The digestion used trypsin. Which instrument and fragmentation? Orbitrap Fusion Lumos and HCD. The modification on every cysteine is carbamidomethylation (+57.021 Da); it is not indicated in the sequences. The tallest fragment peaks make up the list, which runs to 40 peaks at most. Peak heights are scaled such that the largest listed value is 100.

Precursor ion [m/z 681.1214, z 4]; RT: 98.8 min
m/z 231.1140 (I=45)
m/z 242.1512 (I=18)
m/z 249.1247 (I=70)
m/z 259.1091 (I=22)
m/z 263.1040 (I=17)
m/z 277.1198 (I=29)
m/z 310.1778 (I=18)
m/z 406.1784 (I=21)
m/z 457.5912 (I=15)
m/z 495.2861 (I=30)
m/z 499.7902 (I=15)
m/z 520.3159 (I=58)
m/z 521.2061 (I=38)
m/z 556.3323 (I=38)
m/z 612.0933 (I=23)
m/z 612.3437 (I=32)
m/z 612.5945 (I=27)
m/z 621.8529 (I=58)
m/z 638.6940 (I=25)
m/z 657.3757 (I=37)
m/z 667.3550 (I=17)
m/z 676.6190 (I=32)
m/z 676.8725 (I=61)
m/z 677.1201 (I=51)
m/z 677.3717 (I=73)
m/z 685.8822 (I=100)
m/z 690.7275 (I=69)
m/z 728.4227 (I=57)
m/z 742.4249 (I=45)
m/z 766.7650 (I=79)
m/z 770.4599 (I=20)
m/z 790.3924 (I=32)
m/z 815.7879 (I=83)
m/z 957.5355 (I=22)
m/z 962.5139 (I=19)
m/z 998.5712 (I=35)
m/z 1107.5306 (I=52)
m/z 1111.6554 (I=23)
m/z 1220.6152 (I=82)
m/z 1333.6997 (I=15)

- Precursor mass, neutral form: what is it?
  Evaluating 4 × (m/z − 1.00728) gives 2720.456 Da.

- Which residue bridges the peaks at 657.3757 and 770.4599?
  The residue matching the gap of 113.0842 is leucine or isoleucine (L/I), residue mass 113.0841.

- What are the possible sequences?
  EFFDLRPYGLIQMLDLLHPIYK
Certainty: almost certain, 99%

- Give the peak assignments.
  int. IQ at 242.15; a2 at 249.12; b2-18 at 259.11; int. FD at 263.10; b2 at 277.12; y2 at 310.18; b3-18 at 406.18; y11^3+ at 457.59; y12^3+ at 495.29; y8^2+ at 499.79; y4 at 520.32; b4-18 at 521.21; y9^2+ at 556.33; y20^4+ at 612.09; y20^4+ isotope at 612.34; y20^4+ 2nd isotope at 612.59; y10^2+ at 621.85; y16^3+ at 638.69; y5 at 657.38; b11-18^2+ at 667.36; p-18^4+ at 676.62; p-18^4+ isotope at 676.87; p-18^4+ 2nd isotope at 677.12; y11-17^2+ at 677.37; y11^2+ at 685.88; y17^3+ at 690.73; y18^3+ at 728.42; y12^2+ at 742.42; y19^3+ at 766.77; y6 at 770.46; b6-18 at 790.39; y20^3+ at 815.79; y16^2+ at 957.54; y8 at 998.57; b9-18 at 1107.53; y9 at 1111.66; b10-18 at 1220.62; b11-18 at 1333.70